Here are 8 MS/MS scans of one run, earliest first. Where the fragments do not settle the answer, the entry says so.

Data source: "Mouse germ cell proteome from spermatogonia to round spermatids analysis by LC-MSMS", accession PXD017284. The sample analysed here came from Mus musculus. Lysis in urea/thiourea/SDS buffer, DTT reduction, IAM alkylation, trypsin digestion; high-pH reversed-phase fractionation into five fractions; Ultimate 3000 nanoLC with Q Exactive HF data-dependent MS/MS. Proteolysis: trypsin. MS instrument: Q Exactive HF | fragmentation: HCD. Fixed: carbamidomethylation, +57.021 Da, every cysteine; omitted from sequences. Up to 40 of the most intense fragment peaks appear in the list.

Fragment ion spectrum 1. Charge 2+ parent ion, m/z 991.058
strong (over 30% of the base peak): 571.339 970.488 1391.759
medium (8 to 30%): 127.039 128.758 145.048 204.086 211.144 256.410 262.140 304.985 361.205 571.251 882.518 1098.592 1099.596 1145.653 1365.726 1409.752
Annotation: 211.144: int PI, 262.140: y2, 361.205: y3, 571.339: y5, 882.518: y8, 970.488: b8, 1098.592: b9, 1099.596: b9+i, 1391.759: b12-H2O, 1409.752: b12
Best candidate: LRNELQTDKPITPLVDK at M+1 (confidence 0.90)

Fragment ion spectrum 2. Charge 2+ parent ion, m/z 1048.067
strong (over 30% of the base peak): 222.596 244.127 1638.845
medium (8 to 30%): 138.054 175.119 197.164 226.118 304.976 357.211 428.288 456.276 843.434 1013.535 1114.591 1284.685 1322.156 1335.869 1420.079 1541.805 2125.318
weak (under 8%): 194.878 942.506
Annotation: 175.119: y1, 226.118: b2-H2O, 244.127: b2, 456.276: b4, 843.434: y9, 942.506: y10, 1013.535: y11, 1114.591: y12, 1284.685: y14, 1541.805: y17, 1638.845: y18
Best candidate: KDVLPGAEGLTAVGGQAGNLAR at M+1 (confidence 0.90)

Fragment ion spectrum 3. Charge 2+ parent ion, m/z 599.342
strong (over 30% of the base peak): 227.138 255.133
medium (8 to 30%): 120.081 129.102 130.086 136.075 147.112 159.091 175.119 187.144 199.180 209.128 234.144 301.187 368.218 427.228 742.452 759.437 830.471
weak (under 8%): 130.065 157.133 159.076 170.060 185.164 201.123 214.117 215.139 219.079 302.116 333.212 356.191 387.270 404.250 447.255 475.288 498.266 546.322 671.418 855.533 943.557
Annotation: 129.102: y1-H2O, 130.086: y1-NH3, 147.112: y1, 214.117: int GGV, 227.138: a2, 234.144: y2, 255.133: b2, 333.212: y3, 368.218: b3, 404.250: y4, 475.288: y5, 546.322: y6, 759.437: y9, 830.471: y10, 943.557: y11
Best candidate: [+26.0157]-DLLAGGVAAAVSK (confidence 0.85); another sequence or form (confidence 0.15)

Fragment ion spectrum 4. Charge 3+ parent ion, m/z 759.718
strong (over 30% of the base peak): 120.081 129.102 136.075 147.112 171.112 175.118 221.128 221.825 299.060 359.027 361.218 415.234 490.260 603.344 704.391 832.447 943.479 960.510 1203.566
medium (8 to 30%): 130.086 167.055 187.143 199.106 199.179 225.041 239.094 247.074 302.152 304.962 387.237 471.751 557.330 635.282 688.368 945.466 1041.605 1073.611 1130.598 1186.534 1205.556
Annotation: 171.112: int GL, 175.118: y1, 361.218: y3, 471.751: y8-H2O^2, 490.260: y4, 557.330: b5, 603.344: y5, 688.368: b6, 704.391: y6, 832.447: y7, 943.479: y8-NH3, 945.466: b8, 960.510: y8, 1130.598: y10, 1186.534: b11-NH3, 1203.566: b11
Best candidate: KIDSLMQENSGLQQTLESVR at M+1 (confidence 0.98)

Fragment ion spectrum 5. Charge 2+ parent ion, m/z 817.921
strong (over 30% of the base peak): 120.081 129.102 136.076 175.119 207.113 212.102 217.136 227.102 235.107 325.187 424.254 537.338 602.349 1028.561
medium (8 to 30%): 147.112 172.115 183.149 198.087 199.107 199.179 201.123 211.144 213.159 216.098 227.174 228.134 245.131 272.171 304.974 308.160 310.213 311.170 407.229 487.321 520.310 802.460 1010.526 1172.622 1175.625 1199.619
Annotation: 120.081: imm F, 129.102: y1-H2O, 147.112: y1, 198.087: int GSA-H2O, 216.098: int GSA, 217.136: a2, 245.131: b2, 487.321: y4, 602.349: y5, 802.460: y7, 1028.561: y9, 1175.625: y10
Best candidate: MLGSAFPETVN[+0.9840]NLLK (confidence 0.95)

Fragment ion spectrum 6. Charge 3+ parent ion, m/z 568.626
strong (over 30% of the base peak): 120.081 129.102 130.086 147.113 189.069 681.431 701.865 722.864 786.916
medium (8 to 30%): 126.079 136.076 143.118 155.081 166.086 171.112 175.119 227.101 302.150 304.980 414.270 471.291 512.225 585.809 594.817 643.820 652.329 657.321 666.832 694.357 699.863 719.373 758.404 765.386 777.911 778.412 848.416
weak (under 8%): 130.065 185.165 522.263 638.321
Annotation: 129.102: y1-H2O, 130.086: y1-NH3, 143.118: int GL-CO, 147.113: y1, 155.081: int GP, 171.112: int GL, 189.069: b2, 302.150: b3, 414.270: y4, 471.291: y5, 585.809: y11-H2O^2, 594.817: y11^2, 643.820: y12-NH3^2, 652.329: y12^2, 681.431: y7, 701.865: y13^2, 758.404: y14^2, 777.911: y15-H2O^2, 778.412: y15-H2O^2+i, 786.916: y15^2, 848.416: y8
Best candidate: MGLVDQLVEPLGPGIK and a calcium ion in place of two protons (+37.947 Da), position not fixed by the fragments (confidence 0.90)

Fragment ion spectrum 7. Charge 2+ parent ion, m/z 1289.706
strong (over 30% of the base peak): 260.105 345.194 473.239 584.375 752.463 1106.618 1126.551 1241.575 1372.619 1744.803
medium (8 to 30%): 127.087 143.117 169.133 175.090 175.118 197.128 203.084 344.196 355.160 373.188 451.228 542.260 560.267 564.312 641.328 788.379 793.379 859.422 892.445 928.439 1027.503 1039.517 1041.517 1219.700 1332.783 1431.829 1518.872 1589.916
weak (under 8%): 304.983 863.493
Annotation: 344.196: int PVF, 355.160: int PEQ, 473.239: int PVFE, 560.267: int PVFES, 584.375: y6, 752.463: y8, 863.493: y9-NH3, 1041.517: b10-H2O, 1106.618: y11, 1219.700: y12, 1332.783: y13, 1518.872: y15, 1589.916: y16
Best candidate: TVPVFESVEASVLLPEQPAPALGVK at M+1 (confidence 0.90)

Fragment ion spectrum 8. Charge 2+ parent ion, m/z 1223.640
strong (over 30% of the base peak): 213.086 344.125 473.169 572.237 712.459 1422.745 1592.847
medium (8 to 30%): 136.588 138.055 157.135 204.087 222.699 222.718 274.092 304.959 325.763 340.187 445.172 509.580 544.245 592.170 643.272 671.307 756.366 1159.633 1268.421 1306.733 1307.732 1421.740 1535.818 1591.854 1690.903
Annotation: 157.135: a2, 340.187: int PEL, 344.125: int PDM, 473.169: int PDME, 572.237: int PDMEV, 671.307: int PDMEVV, 712.459: y6, 756.366: b7, 1306.733: y12, 1307.732: y12+i, 1421.740: y13, 1591.854: y15, 1690.903: y16
Best candidate: ALPDMEVVGLN[+0.9840]FSSATTPELLLK (confidence 0.60); another sequence or form (confidence 0.40)